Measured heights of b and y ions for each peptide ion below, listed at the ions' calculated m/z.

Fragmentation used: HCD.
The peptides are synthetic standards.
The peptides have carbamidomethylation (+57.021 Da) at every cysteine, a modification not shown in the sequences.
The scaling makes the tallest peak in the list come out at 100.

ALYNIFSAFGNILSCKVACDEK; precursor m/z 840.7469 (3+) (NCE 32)
BEGIN PEAKS
	147.113|11 [y1]
	185.128|45 [b2]
	276.155|39 [y2]
	348.192|28 [b3]
	425.210|6 [y7^2]
	462.235|49 [b4]
	548.742|3 [y9^2]
	551.213|27 [y4]
	575.319|23 [b5]
	605.284|4 [y10^2]
	622.250|48 [y5]
	661.826|4 [y11^2]
	718.847|7 [y12^2]
	721.319|24 [y6]
	747.358|29 [y13^2]
	820.892|38 [y14^2]
	849.413|12 [y7]
	856.411|38 [y15^2]
	899.927|63 [y16^2]
	973.461|100 [y17^2]
	1009.444|15 [y8]
	1030.003|18 [y18^2]
	1087.024|14 [y19^2]
	1096.476|50 [y9]
	1168.556|6 [y20^2]
	1209.560|49 [y10]
	1322.644|13 [y11]
	1436.687|9 [y12]
	1493.709|21 [y13]
	1640.777|7 [y14]
	1798.846|3 [y16]
END PEAKS

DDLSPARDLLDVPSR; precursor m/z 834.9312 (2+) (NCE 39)
BEGIN PEAKS
	175.119|27 [y1]
	231.061|9 [b2]
	262.151|3 [y2]
	344.145|6 [b3]
	359.204|21 [y3]
	431.177|3 [b4]
	458.272|100 [y4]
	535.801|1 [y9^2]
	573.299|5 [y5]
	619.846|3 [y11^2]
	663.362|2 [y12^2]
	686.383|4 [y6]
	719.904|20 [y13^2]
	755.368|3 [b7]
	777.418|6 [y14^2]
	799.467|11 [y7]
	870.395|6 [b8]
	914.494|6 [y8]
	983.479|2 [b9]
	1096.563|10 [b10]
	1211.590|38 [b11]
	1310.659|3 [b12]
	1494.743|1 [b14]
END PEAKS

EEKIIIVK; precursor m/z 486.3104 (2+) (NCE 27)
BEGIN PEAKS
	147.113|100 [y1]
	246.181|63 [y2]
	259.092|13 [b2]
	357.268|25 [y6^2]
	359.265|30 [y3]
	387.187|4 [b3]
	421.789|20 [y7^2]
	472.349|61 [y4]
	500.271|10 [b4]
	585.433|48 [y5]
	613.356|14 [b5]
	713.528|46 [y6]
	726.440|17 [b6]
	825.508|13 [b7]
	842.571|4 [y7]
END PEAKS

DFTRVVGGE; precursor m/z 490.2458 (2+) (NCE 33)
BEGIN PEAKS
	148.060|84 [y1]
	205.082|49 [y2]
	260.629|2 [b4^2]
	262.103|26 [y3]
	263.103|13 [b2]
	310.164|2 [b5^2]
	361.172|5 [y4]
	364.150|2 [b3]
	388.208|1 [b7^2]
	460.240|2 [y5]
	520.251|31 [b4]
	616.341|15 [y6]
	619.320|33 [b5]
	717.389|100 [y7]
	718.388|73 [b6]
	775.410|29 [b7]
	832.431|25 [b8]
	864.457|1 [y8]
END PEAKS

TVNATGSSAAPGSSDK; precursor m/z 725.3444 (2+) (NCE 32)
BEGIN PEAKS
	147.113|6 [y1]
	201.123|22 [b2]
	315.166|27 [b3]
	386.203|10 [b4]
	493.225|5 [y5]
	590.278|100 [y6]
	661.315|24 [y7]
	732.352|12 [y8]
	819.384|14 [y9]
	906.416|8 [y10]
	963.438|51 [y11]
	1064.485|37 [y12]
	1135.523|10 [y13]
	1249.566|21 [y14]
END PEAKS

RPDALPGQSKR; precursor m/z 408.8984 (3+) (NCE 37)
BEGIN PEAKS
	175.119|29 [y1]
	254.161|7 [b2]
	288.167|3 [y5^2]
	303.214|4 [y2]
	336.693|16 [y6^2]
	369.188|96 [b3]
	390.246|16 [y3]
	440.225|100 [b4]
	518.305|14 [y4]
	553.309|37 [b5]
	575.326|62 [y5]
	672.379|55 [y6]
	707.383|4 [b7]
END PEAKS

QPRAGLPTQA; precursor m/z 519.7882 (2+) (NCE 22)
BEGIN PEAKS
	218.114|38 [y2]
	360.711|11 [b7^2]
	416.214|100 [y4]
	475.264|45 [b9^2]
	623.362|51 [b6]
	821.463|39 [b8]
END PEAKS

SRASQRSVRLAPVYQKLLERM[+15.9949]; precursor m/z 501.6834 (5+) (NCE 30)
BEGIN PEAKS
	166.053|4 [y1]
	244.140|1 [b2]
	282.644|2 [y4^2]
	322.154|5 [y2]
	339.186|7 [y5^2]
	343.528|5 [b9^3]
	343.688|2 [b6^2]
	381.223|1 [b10^3]
	387.204|7 [b7^2]
	402.210|1 [b4]
	403.234|6 [y6^2]
	404.902|11 [b11^3]
	431.573|2 [y10^3]
	436.738|1 [b8^2]
	437.253|3 [b12^3]
	451.197|26 [y3]
	467.263|1 [y7^2]
	470.276|63 [b13^3]
	524.630|100 [b14^3]
	548.795|4 [y8^2]
	564.281|69 [y4]
	567.317|96 [b15^3]
	571.331|1 [b10^2]
	598.329|8 [y9^2]
	606.850|1 [b11^2]
	607.013|1 [y15^3]
	610.015|61 [b16^3]
	646.855|3 [y10^2]
	647.710|3 [b17^3]
	677.365|31 [y5]
	704.910|8 [b13^2]
	786.442|7 [b14^2]
	805.460|6 [y6]
	806.457|2 [y20^3]
	850.471|4 [b15^2]
	933.519|1 [y7]
END PEAKS

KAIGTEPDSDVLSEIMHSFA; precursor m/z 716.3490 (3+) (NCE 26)
BEGIN PEAKS
	237.123|13 [y2]
	313.223|7 [b3]
	450.227|6 [b9^2]
	461.210|36 [y8^2]
	461.214|36 [y4]
	471.293|10 [b5]
	507.741|41 [b10^2]
	517.752|19 [y9^2]
	557.275|53 [b11^2]
	592.255|30 [y5]
	600.335|38 [b6]
	613.817|24 [b12^2]
	657.333|13 [b13^2]
	705.339|26 [y6]
	721.854|6 [b14^2]
	774.356|6 [y14^2]
	778.396|7 [b15^2]
	812.415|8 [b8]
	834.381|30 [y7]
	899.447|6 [b9]
	912.446|17 [b17^2]
	921.413|100 [y8]
	955.962|48 [b18^2]
	1014.474|90 [b10]
	1029.496|13 [b19^2]
	1034.498|39 [y9]
	1113.542|82 [b11]
	1226.626|12 [b12]
END PEAKS

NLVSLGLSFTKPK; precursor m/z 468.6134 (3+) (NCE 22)
BEGIN PEAKS
	228.134|20 [b2]
	244.166|6 [y2]
	327.203|8 [b3]
	354.208|6 [y6^2]
	439.261|16 [y8^2]
	473.308|6 [y4]
	495.803|10 [y9^2]
	539.319|45 [y10^2]
	588.853|100 [y11^2]
	620.377|6 [y5]
	697.424|6 [b7]
	707.409|11 [y6]
	877.514|8 [y8]
END PEAKS

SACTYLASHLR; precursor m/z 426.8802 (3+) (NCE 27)
BEGIN PEAKS
	159.076|44 [b2]
	175.119|11 [y1]
	213.135|4 [y3^2]
	256.651|7 [y4^2]
	288.203|10 [y2]
	292.169|12 [y5^2]
	319.107|7 [b3]
	348.711|20 [y6^2]
	425.262|15 [y3]
	430.243|23 [y7^2]
	480.767|32 [y8^2]
	512.294|51 [y4]
	552.761|6 [b10^2]
	560.782|54 [y9^2]
	583.331|100 [y5]
	596.301|7 [y10^2]
	696.415|73 [y6]
	859.478|50 [y7]
	960.526|9 [y8]
END PEAKS

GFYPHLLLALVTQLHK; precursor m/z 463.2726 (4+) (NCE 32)
BEGIN PEAKS
	147.113|10 [y1]
	205.097|19 [b2]
	284.172|34 [y2]
	313.685|17 [y5^2]
	363.219|14 [y6^2]
	379.245|2 [y10^3]
	397.256|17 [y3]
	419.761|9 [y7^2]
	455.279|5 [y8^2]
	462.626|10 [y12^3]
	494.977|13 [y13^3]
	511.821|4 [y9^2]
	525.314|13 [y4]
	602.272|2 [b5]
	624.906|4 [y11^2]
	626.362|100 [y5]
	693.435|9 [y12^2]
	715.356|2 [b6]
	725.430|53 [y6]
	741.961|3 [y13^2]
	838.515|17 [y7]
	909.552|12 [y8]
	1012.561|5 [b9]
	1022.636|4 [y9]
	1135.720|4 [y10]
END PEAKS